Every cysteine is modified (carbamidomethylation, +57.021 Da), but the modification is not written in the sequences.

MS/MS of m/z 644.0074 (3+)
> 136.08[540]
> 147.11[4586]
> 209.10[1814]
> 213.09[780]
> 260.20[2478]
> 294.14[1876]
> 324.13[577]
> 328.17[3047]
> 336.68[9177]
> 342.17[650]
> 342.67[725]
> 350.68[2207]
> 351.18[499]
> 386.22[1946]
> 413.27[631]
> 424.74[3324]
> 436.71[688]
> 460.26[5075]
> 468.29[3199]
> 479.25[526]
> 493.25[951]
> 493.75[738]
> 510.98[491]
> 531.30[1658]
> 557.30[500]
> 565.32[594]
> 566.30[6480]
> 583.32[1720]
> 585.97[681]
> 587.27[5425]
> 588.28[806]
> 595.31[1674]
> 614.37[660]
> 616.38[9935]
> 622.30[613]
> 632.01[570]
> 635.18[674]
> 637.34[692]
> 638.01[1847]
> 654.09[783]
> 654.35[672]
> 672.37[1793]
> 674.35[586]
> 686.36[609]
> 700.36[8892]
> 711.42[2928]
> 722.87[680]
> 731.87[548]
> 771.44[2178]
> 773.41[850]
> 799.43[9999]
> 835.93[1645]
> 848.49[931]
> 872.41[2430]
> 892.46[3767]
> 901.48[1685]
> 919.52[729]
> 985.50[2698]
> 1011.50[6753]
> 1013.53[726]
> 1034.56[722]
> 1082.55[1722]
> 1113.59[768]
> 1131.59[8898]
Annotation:
mz,ion
799.43,b7
1131.59,y10
700.36,b6
1011.50,b9
566.30,y10++
587.27,b5
460.26,y8++
147.11,y1
892.46,b16++
424.74,y7++
468.29,y4
711.42,y6
260.20,y2
350.68,b6++
771.44,a7
294.14,b5++
638.01,precursor-H2O+++
209.10,internal-AH
672.37,y12++
1082.55,b10
583.32,y5
835.93,b15++
848.49,y7
213.09,internal-PD
1113.59,y10-H2O
919.52,y8
1034.56,y9
722.87,b13-H2O++
342.17,b6-NH3++
674.35,b12++
324.13,internal-DAH
731.87,b13++
557.30,y10-H2O++
Possible peptides:
  GMRNQIVPDAHKDHALK 99%
Chemical formula: C82H136N28O24S; Precursor error: +0.0 ppm; Backbone bonds with an ion: 11 of 16; Organism: Homo sapiens; Neutral mass: 1929.000 Da

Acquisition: Species sampled: Homo sapiens. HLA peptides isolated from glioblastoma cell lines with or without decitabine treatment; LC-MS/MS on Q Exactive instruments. Sample details: material: glioblastoma cell line cells. Precursor fragmentation: HCD.